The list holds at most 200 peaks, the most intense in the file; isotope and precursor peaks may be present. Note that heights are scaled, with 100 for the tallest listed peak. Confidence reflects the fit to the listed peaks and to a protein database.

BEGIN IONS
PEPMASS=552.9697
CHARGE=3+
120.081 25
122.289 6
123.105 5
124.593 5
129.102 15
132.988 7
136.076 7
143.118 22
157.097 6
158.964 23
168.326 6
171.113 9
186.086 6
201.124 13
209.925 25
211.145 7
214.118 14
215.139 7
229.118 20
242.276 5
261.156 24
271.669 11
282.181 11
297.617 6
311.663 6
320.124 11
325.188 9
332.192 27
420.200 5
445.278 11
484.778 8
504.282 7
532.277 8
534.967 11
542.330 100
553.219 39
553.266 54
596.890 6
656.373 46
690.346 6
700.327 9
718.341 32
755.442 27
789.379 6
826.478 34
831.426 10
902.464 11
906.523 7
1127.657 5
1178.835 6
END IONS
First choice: LDFGVEGIAVNPLANK (confidence 0.99)
Mods: none | Elemental formula: C75H121N19O23 | Mass error: -0.6 ppm | Matched intensity: 68% | Bonds covered: 10 of 15 | Observed mass: 1655.887 Da | Residues whose order the peaks leave open: L1-D2, F3-V5, E6-G7, N15-K16
Marked peaks: 542.330 -> y5 | 656.373 -> y6 | 826.478 -> y8 | 718.341 -> b7 | 332.192 -> y3 | 755.442 -> y7 | 120.081 -> F immonium | 261.156 -> y2 | 143.118 -> internal GI-CO | 229.118 -> b2 | 129.102 -> y1-H2O | 214.118 -> internal VN | 201.124 -> a2 | 320.124 -> internal DFG | 282.181 -> internal PLA | 271.669 -> y5++ | 902.464 -> b9 | 445.278 -> y4 | 831.426 -> b8 | 325.188 -> internal NPL | 700.327 -> b7-H2O | 171.113 -> internal GI | 532.277 -> b5 | 504.282 -> a5 | 211.145 -> internal PL | 186.086 -> internal AN | 690.346 -> a7 | 157.097 -> internal GV

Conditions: The origin of the sample is Nitrososphaera viennensis EN76. Sample details: strain: EN76; material: membrane fraction; medium: freshwater medium with ammonium chloride and pyruvate; setting: continuous bioreactor culture; extract: n-dodecyl-beta-D-maltoside solubilised membrane proteins, gel bands. enzyme=trypsin. The mass spectrometer was Q Exactive HF. Fragments with a clear isotope pattern were recalculated as singly charged ions.